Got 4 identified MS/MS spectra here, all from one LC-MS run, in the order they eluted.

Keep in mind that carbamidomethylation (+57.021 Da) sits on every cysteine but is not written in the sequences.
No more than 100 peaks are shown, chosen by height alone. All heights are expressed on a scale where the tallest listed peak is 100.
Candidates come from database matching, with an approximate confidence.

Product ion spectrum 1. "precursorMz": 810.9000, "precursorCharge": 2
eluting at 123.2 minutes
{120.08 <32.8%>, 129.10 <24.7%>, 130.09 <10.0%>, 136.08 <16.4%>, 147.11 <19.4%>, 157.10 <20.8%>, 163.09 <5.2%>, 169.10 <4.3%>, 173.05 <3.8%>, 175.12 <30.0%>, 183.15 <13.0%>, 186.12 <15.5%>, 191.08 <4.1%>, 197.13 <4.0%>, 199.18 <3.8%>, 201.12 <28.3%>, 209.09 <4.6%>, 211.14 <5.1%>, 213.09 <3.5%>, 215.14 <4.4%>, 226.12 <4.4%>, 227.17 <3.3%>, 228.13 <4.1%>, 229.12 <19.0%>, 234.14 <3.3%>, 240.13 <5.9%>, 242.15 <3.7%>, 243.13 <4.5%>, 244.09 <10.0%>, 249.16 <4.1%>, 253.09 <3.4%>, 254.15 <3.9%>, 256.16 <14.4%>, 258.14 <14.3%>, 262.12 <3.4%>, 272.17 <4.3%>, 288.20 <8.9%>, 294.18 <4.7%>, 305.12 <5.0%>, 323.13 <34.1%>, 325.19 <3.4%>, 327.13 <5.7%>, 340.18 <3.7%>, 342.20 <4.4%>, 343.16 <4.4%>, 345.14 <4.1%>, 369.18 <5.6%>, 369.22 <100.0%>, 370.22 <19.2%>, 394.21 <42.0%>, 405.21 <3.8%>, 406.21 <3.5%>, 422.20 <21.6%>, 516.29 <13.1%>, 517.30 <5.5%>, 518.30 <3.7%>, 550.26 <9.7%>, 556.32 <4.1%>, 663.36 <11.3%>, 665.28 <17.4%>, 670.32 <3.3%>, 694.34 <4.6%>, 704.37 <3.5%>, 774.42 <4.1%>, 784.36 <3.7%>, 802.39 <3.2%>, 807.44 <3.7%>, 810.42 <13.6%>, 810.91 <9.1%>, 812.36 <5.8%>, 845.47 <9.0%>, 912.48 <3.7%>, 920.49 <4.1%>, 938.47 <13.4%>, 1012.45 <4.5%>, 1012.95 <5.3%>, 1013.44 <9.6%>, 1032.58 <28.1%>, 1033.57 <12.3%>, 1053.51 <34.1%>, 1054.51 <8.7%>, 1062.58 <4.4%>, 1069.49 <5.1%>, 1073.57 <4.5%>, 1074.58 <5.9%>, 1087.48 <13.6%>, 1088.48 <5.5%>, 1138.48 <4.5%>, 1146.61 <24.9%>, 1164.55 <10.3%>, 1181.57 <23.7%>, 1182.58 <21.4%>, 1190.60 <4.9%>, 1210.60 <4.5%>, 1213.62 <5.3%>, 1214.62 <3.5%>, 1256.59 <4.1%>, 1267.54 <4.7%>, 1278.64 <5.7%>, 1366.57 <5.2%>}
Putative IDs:
1. QPNVQDFQFFPPR picked at isotope +1 (highly likely)
Modified residues: none | Intensity explained: 41% | Bond coverage: 8 of 12 | Neutral mass: 1619.785 Da (M+1 peak) | Residues the ladder does not order: Q1-P2, N3-V4, D6-Q8
Fragment annotation: immonium F 120.08, y1+ 175.12, b2-NH3+ 209.09, b2+ 226.12, y2+ 272.17, b3-NH3+ 323.13, int VQD 343.16, y3+ 369.22, y3+ iso1 370.22, b4-NH3+ 422.20, y4+ 516.29, y4+ iso1 517.30, b5-NH3+ 550.26, y5+ 663.36, b6-NH3+ 665.28, y8+ 1053.51, y8+ iso1 1054.51, b9-NH3+ 1087.48, b9-NH3+ iso1 1088.48, y9-NH3+ 1164.55, y9+ 1181.57, y9+ iso1 1182.58

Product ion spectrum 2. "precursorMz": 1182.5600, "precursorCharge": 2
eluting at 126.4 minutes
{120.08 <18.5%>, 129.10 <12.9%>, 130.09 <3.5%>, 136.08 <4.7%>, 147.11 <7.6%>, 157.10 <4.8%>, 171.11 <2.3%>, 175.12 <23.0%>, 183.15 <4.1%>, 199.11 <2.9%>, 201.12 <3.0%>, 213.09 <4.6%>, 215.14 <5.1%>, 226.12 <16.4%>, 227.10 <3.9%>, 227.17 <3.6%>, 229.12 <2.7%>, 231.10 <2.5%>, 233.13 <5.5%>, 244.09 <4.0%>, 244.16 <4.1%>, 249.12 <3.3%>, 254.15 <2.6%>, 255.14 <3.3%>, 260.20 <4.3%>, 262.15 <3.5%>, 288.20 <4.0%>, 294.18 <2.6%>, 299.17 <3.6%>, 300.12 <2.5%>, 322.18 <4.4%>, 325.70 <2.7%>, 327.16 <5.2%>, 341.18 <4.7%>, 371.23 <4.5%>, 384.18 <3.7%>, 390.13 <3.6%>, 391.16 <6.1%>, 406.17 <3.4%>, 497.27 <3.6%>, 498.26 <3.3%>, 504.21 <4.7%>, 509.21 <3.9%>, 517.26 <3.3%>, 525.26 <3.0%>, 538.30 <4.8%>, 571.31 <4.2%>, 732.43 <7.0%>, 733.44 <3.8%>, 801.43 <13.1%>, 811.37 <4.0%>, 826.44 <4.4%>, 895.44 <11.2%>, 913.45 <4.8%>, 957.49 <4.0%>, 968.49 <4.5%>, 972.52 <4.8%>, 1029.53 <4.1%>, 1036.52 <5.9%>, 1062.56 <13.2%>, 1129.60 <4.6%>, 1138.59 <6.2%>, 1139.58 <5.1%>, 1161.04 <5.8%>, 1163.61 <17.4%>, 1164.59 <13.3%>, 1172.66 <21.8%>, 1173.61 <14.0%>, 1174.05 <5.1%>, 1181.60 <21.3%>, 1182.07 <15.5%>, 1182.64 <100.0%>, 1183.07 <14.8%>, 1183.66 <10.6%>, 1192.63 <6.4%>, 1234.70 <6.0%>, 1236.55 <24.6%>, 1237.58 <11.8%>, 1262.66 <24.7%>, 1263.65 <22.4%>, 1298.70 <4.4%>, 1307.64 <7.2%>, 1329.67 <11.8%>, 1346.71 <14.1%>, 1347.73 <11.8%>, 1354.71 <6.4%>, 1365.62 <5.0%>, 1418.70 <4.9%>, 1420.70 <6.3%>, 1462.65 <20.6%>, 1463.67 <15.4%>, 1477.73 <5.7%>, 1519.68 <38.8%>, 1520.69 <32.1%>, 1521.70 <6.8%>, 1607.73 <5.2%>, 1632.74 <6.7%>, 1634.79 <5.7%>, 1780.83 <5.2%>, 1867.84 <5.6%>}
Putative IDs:
1. PQTGLSFLGPEPEDLEDLYSR picked at isotope +1 (highly likely)
Modified residues: none | Intensity explained: 28% | Bond coverage: 13 of 20 | Species: Homo sapiens | Neutral mass: 2363.105 Da (M+1 peak) | Residues the ladder does not order: P1-Q2, S6-F7, P12-D14, L15-D17, L18-Y19
Fragment annotation: immonium F 120.08, immonium Y 136.08, y1+ 175.12, b2+ 226.12, y2+ 262.15, a3+ 299.17, b3+ 327.16, b4+ 384.18, b5+ 497.27, y4+ 538.30, b8-H2O+ 826.44, y7+ 895.44, prec++ 1182.07, y10+ 1236.55, y11+ 1365.62, y12+ 1462.65, y13+ 1519.68, y13+ iso1 1520.69, y13+ iso2 1521.70, y14+ 1632.74

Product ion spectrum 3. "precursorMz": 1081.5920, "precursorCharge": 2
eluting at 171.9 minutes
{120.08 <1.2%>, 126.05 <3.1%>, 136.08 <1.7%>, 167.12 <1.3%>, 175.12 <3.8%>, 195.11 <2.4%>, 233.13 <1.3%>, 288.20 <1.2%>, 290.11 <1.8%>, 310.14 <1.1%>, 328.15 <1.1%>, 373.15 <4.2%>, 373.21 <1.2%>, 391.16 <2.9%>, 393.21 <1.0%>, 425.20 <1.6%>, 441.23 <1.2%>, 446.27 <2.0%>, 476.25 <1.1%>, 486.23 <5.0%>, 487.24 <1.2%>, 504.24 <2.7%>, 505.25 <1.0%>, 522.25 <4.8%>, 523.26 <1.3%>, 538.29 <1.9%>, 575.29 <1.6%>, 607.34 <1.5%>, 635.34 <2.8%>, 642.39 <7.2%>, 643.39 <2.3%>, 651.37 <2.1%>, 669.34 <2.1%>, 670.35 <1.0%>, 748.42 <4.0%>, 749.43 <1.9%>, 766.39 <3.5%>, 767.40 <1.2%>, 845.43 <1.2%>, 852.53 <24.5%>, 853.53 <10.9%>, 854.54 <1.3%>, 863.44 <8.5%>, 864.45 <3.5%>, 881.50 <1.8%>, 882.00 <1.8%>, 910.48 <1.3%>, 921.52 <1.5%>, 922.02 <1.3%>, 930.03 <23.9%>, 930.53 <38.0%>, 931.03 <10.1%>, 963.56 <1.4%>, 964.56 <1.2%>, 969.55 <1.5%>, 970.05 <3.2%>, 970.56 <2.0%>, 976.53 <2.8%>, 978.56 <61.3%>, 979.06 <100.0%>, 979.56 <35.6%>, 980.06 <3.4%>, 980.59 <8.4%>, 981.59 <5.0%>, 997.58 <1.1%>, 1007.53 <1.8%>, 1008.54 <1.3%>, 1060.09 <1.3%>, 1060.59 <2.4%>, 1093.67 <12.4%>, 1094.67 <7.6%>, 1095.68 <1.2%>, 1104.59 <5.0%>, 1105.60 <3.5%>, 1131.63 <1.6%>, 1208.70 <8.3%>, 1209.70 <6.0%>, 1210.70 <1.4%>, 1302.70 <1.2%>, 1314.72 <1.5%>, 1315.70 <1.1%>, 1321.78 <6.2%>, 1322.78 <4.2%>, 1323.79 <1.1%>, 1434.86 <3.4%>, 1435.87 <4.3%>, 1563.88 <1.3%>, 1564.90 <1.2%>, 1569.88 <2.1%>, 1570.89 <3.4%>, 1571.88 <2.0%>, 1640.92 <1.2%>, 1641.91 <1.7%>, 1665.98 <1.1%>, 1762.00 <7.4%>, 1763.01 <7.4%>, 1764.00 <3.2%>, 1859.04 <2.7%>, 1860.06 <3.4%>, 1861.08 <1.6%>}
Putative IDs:
1. (+43.01)-YPPPTELLDLQPLPVSALR (almost certain)
Modified residues: carbamylation on the N-terminus | Intensity explained: 81% | Bond coverage: 13 of 18 | Species: Homo sapiens | Neutral mass: 2161.169 Da | Residues the ladder does not order: P4-E6, P12-L13, P14-V15, S16-A17
Fragment annotation: immonium Y 136.08, int PP-CO 167.12, y1+ 175.12, int PP 195.11, y2+ 288.20, int PTE-H2O 310.14, int PTE 328.15, int PPPT 393.21, int PPTE 425.20, int PTEL 441.23, y4+ 446.27, int PPPTE 522.25, int PPPTE iso1 523.26, int PPTEL 538.29, int PPPTEL 635.34, y6+ 642.39, y6+ iso1 643.39, int PPTELL 651.37, int PTELLD 669.34, int PTELLD iso1 670.35, y8+ 852.53, y8+ iso1 853.53, y8+ iso2 854.54, y16++ 881.50, y16++ iso1 882.00, y17-NH3++ 921.52, y17-NH3++ iso1 922.02, y17++ 930.03, y17++ iso1 930.53, y17++ iso2 931.03, y9-NH3+ 963.56, y9-NH3+ iso1 964.56, y18-H2O++ 969.55, y18-H2O++ iso1 970.05, y18-H2O++ iso2 970.56, y18++ 978.56, y18++ iso1 979.06, y18++ iso2 979.56, y18++ iso3 980.06, y9+ 980.59, y9+ iso1 981.59, y10+ 1093.67, y10+ iso1 1094.67, y10+ iso2 1095.68, y11+ 1208.70, y11+ iso1 1209.70, y11+ iso2 1210.70, y12+ 1321.78, y12+ iso1 1322.78, y12+ iso2 1323.79, y13+ 1434.86, y13+ iso1 1435.87, y16+ 1762.00, y16+ iso1 1763.01

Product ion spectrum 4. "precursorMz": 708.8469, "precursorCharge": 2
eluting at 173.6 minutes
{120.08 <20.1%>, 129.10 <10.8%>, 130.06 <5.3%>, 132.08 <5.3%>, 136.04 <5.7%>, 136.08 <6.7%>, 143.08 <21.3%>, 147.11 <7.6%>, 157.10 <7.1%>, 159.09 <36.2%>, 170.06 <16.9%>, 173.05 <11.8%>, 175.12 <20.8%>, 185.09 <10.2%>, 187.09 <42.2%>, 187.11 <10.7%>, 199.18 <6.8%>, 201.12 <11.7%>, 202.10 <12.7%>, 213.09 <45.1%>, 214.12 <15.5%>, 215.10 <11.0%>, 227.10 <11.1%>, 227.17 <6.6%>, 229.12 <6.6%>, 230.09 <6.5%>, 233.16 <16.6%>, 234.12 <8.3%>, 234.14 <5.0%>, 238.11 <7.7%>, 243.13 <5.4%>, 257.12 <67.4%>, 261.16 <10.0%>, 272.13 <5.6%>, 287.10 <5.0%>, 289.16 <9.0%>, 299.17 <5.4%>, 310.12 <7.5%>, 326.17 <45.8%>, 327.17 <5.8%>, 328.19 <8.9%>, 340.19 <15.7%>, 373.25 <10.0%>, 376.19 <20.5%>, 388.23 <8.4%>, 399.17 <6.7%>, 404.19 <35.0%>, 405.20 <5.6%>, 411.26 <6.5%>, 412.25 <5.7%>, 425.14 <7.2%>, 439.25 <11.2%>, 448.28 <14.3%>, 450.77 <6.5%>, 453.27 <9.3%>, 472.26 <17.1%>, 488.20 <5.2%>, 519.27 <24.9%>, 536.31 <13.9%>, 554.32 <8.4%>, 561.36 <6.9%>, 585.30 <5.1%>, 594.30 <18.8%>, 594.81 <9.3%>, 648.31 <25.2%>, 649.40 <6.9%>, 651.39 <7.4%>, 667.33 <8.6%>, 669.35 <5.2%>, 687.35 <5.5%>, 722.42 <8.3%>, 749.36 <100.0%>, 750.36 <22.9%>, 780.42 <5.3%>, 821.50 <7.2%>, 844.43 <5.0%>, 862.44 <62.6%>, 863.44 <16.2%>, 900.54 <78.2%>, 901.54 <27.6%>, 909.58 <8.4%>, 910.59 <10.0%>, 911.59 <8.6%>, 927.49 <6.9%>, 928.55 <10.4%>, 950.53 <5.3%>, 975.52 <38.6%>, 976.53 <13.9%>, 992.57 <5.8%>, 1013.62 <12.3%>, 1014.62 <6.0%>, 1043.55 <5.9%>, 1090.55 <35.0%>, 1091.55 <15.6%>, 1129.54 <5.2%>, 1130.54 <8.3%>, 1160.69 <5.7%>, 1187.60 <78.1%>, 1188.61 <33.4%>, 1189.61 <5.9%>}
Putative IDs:
1. (+43.01)-WPDLLTEMVNR (almost certain)
Modified residues: carbamylation on the N-terminus | Intensity explained: 43% | Bond coverage: 10 of 10 | Species: Homo sapiens | Neutral mass: 1415.679 Da | Residues the ladder does not order: none
Fragment annotation: immonium W 159.09, y1+ 175.12, a1+ 202.10, b1+ 230.09, y2-NH3+ 272.13, y2+ 289.16, int PDL 326.17, int PDL iso1 327.17, y3+ 388.23, int PDLL 439.25, y4+ 519.27, y10-H2O++ 585.30, y10++ 594.30, y10++ iso1 594.81, y5+ 648.31, y6+ 749.36, y6+ iso1 750.36, y7-H2O+ 844.43, y7+ 862.44, y7+ iso1 863.44, y8+ 975.52, y8+ iso1 976.53, y9+ 1090.55, y9+ iso1 1091.55, y10+ 1187.60, y10+ iso1 1188.61, y10+ iso2 1189.61

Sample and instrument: Source species: Homo sapiens. The proteins were cleaved with trypsin. The data were collected using HCD fragmentation.